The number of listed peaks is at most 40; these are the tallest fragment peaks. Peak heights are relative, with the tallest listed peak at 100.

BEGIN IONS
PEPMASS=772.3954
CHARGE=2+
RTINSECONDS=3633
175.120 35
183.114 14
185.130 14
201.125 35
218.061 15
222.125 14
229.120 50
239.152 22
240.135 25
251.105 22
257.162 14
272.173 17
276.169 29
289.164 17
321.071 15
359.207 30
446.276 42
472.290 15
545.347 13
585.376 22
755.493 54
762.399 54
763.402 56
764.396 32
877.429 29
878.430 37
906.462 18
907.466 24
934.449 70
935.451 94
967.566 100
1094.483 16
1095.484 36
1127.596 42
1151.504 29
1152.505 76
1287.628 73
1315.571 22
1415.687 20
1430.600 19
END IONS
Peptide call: KQC[Carbamidomethyl]C[Carbamidomethyl]PDGIIISPR
Assignment confidence: secure
Mods: carbamidomethylation on C3 and carbamidomethylation on C4 | Theoretical neutral mass: 1542.7647 Da | Mass error: +7.5 ppm | Intensity explained: 30% | Backbone bonds with an ion: 9 of 12 | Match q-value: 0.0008 | Protein match: G-protein coupled receptors family 2 profile 2 domain-containing protein (A0A8R2ALP7) | Residues: 19-31 | Taxon: Bombyx mori | Termini: one end was not made by the enzyme
Interpreted peaks:
967.57: y9
1287.63: y11
1127.60: y10
175.12: y1
359.21: y3
240.14: b2-17
585.38: y5
239.15: b2-18
1415.69: y12
272.17: y2
472.29: y4
257.16: b2

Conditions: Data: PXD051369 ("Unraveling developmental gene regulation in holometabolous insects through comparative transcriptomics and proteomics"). Sample origin: Bombyx mori. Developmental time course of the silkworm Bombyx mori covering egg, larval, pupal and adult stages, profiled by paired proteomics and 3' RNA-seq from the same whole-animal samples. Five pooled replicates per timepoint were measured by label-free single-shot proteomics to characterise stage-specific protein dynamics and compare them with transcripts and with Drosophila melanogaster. The protease used was trypsin. Instrument: Orbitrap Exploris 480; fragmentation: HCD.